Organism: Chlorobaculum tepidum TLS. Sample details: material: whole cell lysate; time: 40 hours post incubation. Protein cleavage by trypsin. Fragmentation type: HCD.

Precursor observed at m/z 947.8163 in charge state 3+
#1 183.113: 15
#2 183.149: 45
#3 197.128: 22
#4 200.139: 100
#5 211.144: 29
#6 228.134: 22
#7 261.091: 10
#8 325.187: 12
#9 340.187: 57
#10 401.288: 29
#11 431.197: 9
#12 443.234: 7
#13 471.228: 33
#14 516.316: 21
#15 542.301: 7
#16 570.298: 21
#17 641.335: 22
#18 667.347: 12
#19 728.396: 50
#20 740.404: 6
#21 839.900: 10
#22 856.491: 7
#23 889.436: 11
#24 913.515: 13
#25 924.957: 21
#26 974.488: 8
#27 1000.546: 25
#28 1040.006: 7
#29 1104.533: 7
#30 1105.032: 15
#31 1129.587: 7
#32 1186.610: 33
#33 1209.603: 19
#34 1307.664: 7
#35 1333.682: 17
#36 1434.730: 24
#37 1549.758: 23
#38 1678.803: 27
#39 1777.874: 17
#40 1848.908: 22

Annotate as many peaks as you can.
{"401.29": "y3 +LLR", "516.32": "y4 +D", "728.40": "y6 +PD", "856.49": "y7 +K", "913.52": "y8 +G", "1000.55": "y9 +S", "1129.59": "y10 +E", "1186.61": "y11 +G", "1333.68": "y12 +F", "667.35": "y12²⁺", "1434.73": "y13 +T", "1549.76": "y14 +D", "1678.80": "y15 +E", "839.90": "y15²⁺", "1777.87": "y16 +V", "889.44": "y16²⁺", "1848.91": "y17 +A", "924.96": "y17²⁺", "974.49": "y18²⁺ +V", "1040.01": "y19²⁺ +M", "1104.53": "y20²⁺ +E", "1209.60": "y22²⁺ +PI", "1307.66": "y24²⁺ +PV", "228.13": "b2 +NI", "325.19": "b3 +P", "200.14": "a2", "183.15": "int IP-CO", "197.13": "int PV", "211.14": "int IP", "261.09": "int EM", "340.19": "int PIE", "431.20": "int EMVA", "471.23": "int PIEM", "570.30": "int PIEMV", "641.34": "int PIEMVA", "1105.03": "y20²⁺ M+1"}

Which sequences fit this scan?
- NIPVPIEMVAVEDTFGESGKPDDLLR, 0.99

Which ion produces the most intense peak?
At m/z 200.139: a2, corresponding to the first 2 residues (NI), charge 1+, minus CO.

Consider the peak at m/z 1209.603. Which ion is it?
The annotation at m/z 1209.603 is y22²⁺, which stands for the last 22 residues (PIEMVAVEDTFGESGKPDDLLR), charge 2+.

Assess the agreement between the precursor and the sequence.
Calc. m/z 947.8161, error +0.2 ppm.

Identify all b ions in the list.
b2 and b3.